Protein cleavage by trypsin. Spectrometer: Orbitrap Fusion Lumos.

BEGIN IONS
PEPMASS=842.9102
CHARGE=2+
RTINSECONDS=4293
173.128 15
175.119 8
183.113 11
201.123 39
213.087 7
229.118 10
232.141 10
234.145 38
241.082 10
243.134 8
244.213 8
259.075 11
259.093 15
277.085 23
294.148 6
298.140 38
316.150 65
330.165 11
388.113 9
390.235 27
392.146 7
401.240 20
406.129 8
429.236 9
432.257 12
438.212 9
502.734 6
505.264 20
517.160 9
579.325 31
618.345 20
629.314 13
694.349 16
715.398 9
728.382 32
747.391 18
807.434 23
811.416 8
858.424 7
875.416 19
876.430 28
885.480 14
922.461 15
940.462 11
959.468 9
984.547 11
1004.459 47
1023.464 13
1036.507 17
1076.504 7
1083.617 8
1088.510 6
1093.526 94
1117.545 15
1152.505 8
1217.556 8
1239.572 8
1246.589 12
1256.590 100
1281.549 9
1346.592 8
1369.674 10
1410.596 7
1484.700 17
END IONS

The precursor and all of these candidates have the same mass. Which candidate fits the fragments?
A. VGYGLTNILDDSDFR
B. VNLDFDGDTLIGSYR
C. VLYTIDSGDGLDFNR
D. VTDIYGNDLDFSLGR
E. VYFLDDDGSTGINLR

Option D.

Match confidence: secure
Marked peaks: a2 173.128; y1 175.119; b2-H2O 183.113; b2 201.123; int(DI) 229.118; y2 232.141; b3-H2O 298.140; b3 316.150; int(TDI) 330.165; a4 401.240; b4 429.236; y4 432.257; y5 579.325; y6 694.349; y7 807.434; y8 922.461; y9 1036.507; y10-NH3 1076.504; y10 1093.526; y11-NH3 1239.572; y11 1256.590; y12 1369.674; y13 1484.700
Another precursor seems to contribute: KLEEEVM(ox)ELEEEM(ox)EELDGVSK, 3+, precursor 843.05. Ions: y2 234.145; y4 390.235; y5 505.264; y6 618.345; b5 629.314; b6 728.382; y7 747.391; b7 875.416; y8 876.430; b8 1004.459; y9 1023.464; b9 1117.545; y10 1152.505; b10 1246.589; y11 1281.549; y12 1410.596